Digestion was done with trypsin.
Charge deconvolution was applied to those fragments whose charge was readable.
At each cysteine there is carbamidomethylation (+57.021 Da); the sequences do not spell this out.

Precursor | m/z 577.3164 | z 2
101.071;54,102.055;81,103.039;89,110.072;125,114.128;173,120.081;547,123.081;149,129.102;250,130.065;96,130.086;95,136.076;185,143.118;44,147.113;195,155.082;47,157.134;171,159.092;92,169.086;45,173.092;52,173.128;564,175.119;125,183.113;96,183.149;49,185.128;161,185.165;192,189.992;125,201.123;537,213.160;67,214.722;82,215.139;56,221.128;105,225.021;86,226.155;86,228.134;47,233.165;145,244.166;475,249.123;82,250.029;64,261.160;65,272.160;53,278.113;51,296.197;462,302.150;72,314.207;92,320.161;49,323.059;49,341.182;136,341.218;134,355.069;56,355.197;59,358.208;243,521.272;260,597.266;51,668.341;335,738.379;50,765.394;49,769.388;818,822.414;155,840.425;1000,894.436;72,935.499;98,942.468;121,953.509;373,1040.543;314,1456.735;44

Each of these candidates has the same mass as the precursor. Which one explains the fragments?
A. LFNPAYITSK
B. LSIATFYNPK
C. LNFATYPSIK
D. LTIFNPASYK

B
Matches (b and y ions) = 3 for A, 11 for B, 4 for C and 3 for D.

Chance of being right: 0.99
Identified fragments:
- 147.11: y1
- 244.17: y2
- 358.21: y3
- 521.27: y4
- 668.34: y5
- 769.39: y6
- 840.43: y7
- 953.51: y8
- 1040.54: y9
- 201.12: b2
- 314.21: b3
- 129.10: y1-H2O
- 130.09: y1-NH3
- 226.16: y2-H2O
- 341.18: y3-NH3
- 822.41: y7-H2O
- 935.50: y8-H2O
- 183.11: b2-H2O
- 296.20: b3-H2O
- 173.13: a2
- 155.08: internal AT-H2O
- 157.13: internal IA-CO
- 173.09: internal AT
- 185.13: internal IA
- 221.13: internal TF-CO
- 249.12: internal TF
- 272.16: internal SIA
- 278.11: internal YN
- 302.15: internal ATF-H2O
- 320.16: internal ATF
- 120.08: imm. F
- 136.08: imm. Y